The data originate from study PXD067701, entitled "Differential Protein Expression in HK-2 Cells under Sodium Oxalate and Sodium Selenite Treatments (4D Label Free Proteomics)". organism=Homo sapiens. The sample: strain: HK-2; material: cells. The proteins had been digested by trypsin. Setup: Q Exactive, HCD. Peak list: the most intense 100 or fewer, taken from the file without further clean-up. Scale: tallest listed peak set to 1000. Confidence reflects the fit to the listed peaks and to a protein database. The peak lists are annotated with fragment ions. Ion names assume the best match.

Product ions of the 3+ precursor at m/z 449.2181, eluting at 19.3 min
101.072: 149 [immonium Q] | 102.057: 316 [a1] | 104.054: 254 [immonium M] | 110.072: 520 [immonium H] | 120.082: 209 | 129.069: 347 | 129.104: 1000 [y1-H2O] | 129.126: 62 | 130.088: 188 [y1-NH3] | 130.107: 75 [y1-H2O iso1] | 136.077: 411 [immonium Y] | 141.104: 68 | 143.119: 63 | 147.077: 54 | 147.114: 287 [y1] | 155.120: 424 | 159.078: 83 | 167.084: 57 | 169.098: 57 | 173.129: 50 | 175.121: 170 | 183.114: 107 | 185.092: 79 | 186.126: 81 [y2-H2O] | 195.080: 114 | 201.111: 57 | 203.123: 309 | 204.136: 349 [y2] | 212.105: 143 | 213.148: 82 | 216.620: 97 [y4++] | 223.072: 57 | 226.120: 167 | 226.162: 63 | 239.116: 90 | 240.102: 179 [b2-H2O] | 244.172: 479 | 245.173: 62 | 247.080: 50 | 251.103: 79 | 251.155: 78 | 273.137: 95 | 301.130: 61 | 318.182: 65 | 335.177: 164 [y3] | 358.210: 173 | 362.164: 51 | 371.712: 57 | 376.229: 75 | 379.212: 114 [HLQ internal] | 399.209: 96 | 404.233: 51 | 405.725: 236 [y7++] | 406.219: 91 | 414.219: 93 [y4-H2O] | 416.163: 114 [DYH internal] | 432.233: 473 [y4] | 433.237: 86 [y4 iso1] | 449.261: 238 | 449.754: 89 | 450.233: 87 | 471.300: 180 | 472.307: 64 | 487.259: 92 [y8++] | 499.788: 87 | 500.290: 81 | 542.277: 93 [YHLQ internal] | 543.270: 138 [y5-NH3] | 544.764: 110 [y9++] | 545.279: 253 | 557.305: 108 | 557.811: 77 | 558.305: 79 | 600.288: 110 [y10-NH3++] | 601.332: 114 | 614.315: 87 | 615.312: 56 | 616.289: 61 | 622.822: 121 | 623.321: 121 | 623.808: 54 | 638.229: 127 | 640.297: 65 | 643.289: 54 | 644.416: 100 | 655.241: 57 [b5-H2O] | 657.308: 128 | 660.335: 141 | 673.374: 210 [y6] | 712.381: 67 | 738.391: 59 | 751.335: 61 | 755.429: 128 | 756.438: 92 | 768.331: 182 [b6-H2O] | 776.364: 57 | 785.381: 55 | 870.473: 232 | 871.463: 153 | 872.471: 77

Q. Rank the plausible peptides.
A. EQDYHLQPMGK - secure, 99%